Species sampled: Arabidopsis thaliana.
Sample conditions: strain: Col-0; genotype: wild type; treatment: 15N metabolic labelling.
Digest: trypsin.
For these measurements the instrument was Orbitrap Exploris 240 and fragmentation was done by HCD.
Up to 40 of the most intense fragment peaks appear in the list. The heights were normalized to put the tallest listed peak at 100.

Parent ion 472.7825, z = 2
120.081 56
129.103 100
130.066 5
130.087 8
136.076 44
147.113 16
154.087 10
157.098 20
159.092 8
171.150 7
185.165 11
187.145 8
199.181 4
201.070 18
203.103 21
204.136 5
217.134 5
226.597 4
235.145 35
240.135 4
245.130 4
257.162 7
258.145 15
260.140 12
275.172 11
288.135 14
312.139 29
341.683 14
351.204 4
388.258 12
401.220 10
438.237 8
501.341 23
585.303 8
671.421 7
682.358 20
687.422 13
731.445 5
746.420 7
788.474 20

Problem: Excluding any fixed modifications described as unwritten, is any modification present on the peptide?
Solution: Nope.

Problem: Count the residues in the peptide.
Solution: 8 residues long.

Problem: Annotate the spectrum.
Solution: y_1 at 147.11, y_2 at 275.17, y_3 at 388.26, y_4 at 501.34, y_5 at 687.42, y_6 at 788.47, b_2 at 157.10, b_3 at 258.15, y_1-NH3 at 130.09, y_2-H2O at 257.16, b_3-H2O at 240.14, a_2 at 129.10, TWL internal at 401.22, immonium W at 159.09

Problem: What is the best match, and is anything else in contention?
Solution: GVTWLLQK
Estimated probability: 0.99

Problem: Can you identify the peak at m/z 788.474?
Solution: m/z 788.474 = y_6; the last 6 residues (TWLLQK), charge 1+.

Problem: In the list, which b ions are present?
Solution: b2 and b3.